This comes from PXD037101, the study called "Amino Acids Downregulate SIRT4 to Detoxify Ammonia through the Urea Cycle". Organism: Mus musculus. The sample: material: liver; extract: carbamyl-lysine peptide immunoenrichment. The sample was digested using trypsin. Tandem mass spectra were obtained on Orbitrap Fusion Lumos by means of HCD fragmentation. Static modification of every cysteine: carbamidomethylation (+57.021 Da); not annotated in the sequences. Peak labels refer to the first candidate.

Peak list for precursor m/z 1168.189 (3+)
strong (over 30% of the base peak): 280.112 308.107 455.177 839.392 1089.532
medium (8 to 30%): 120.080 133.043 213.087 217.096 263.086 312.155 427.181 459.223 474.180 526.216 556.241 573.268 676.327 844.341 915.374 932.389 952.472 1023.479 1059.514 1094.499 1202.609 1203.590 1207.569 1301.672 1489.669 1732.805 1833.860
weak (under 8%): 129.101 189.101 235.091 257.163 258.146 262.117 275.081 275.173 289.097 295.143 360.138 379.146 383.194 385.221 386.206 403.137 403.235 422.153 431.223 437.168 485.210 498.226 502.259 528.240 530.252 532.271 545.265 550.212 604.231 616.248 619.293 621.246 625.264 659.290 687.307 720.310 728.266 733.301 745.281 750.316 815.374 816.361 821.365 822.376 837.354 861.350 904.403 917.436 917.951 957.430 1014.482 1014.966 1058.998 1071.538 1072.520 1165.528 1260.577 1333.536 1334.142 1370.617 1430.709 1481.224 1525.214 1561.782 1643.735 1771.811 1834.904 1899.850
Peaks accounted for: 120.080 -> Imm-F, 129.101 -> y1-18, 133.043 -> a1, 213.087 -> internal PD, 258.146 -> y2-17, 262.117 -> internal FN, 275.081 -> internal NC, 275.173 -> y2, 280.112 -> a2, 289.097 -> internal CQ, 295.143 -> internal FF, 308.107 -> b2, 312.155 -> internal PDV, 383.194 -> internal APDV, 385.221 -> y3-18, 386.206 -> y3-17, 403.137 -> internal NCQ, 403.235 -> y3, 427.181 -> a3, 437.168 -> b3-18, 455.177 -> b3, 459.223 -> internal PDVF, 526.216 -> b4, 532.271 -> y4, 545.265 -> y9^2, 573.268 -> internal PDVFN, 619.293 -> y5, 659.290 -> y6-17, 676.327 -> y6, 821.365 -> y7-18, 822.376 -> y7-17, 837.354 -> b7, 839.392 -> y7, 917.436 -> y16^2, 952.472 -> y8, 1014.482 -> y18-18^2, 1014.966 -> y18-17^2, 1023.479 -> y18^2, 1058.998 -> y19^2, 1071.538 -> y9-18, 1072.520 -> y9-17, 1089.532 -> y9, 1202.609 -> y10, 1301.672 -> y11, 1430.709 -> y12, 1561.782 -> y13, 1732.805 -> y15, 1833.860 -> y16
Peptide: CFFAPDVFNCQAPDTGNMEVLHLYGSEQQK
Chance of being right: 99%
Chemical formula: C153H224N40O49S3
Calculated mass: 3501.5428 Da
Matched intensity: 70%
Bonds covered: 20 of 29
Protein's organism: Mus musculus